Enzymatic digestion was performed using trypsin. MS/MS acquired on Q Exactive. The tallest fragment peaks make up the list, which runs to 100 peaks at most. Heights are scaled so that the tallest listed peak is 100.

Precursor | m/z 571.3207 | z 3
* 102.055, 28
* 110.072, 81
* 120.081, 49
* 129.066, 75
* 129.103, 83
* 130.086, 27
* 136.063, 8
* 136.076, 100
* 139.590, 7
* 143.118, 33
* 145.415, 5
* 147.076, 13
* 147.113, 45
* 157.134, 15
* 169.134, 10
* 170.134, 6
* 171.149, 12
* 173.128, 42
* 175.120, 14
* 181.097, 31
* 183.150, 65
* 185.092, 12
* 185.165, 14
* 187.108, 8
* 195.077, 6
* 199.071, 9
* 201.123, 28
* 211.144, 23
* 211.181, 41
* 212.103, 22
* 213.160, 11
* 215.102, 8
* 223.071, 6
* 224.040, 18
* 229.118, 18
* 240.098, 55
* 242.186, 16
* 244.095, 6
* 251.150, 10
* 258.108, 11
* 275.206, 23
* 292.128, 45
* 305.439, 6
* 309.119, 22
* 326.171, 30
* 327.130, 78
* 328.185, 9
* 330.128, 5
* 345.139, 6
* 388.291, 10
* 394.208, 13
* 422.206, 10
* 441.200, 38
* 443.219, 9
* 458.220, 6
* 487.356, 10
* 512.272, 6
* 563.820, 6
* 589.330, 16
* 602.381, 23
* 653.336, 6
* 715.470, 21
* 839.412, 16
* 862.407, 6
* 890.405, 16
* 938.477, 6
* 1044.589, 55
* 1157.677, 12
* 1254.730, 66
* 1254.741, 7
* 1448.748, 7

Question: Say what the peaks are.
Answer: y1 +K 147.113 | y2 +K 275.206 | y3 +L 388.291 | y4 +V 487.356 | y5 +D 602.381 | y6 +L 715.470 | y9 +DDV 1044.589 | y10 +L 1157.677 | y11 +P 1254.730 | b2 +EQ 258.108 | b3 +S 345.139 | b4 +L 458.220 | y1-H2O 129.103 | y1-NH3 130.086 | b2-H2O 240.098 | b3-H2O 327.130 | b4-NH3 441.200 | a1 102.055 | int(PLD) 326.171 | int(DVL) 328.185 | int(DDV) 330.128

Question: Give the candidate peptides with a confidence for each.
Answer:
#1 EQSLPLDDVLDVLKK, almost certain, 99%

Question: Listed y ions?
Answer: y1, y2, y3, y4, y5, y6, y9, y10 and y11.

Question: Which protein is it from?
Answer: Histidine biosynthesis bifunctional protein HisIE (hisI, O34912), residues 188 to 202.